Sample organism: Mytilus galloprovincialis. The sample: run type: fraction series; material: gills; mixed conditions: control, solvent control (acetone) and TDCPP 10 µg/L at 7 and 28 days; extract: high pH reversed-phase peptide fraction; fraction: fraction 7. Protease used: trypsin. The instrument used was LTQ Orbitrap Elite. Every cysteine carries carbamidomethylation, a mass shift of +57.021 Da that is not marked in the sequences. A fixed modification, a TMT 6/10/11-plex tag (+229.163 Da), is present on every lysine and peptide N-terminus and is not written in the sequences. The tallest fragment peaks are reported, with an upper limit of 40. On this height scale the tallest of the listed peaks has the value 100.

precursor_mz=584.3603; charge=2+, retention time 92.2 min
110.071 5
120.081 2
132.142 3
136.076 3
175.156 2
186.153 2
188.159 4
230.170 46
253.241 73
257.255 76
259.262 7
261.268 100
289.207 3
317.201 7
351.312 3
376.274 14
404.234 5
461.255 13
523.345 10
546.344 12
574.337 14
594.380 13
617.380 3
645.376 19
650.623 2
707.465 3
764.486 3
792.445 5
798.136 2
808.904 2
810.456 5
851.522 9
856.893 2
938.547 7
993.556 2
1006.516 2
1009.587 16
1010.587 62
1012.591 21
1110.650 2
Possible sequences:
- SSGIAFK [99%]
PTMs: only the fixed ones | Elemental formula: C48[13C]8H92N10[15N]2O14 | Monoisotopic mass: 1166.7065 Da | Matched intensity: 31% | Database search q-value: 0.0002
Fragment matches:
120.081	immonium F
230.170	cleaved tag
289.207	a1
317.201	b1
376.274	y1
404.234	b2
461.255	b3
523.345	y2
546.344	a4
574.337	b4
594.380	y3
617.380	a5
645.376	b5
707.465	y4
764.486	y5
792.445	b6
851.522	y6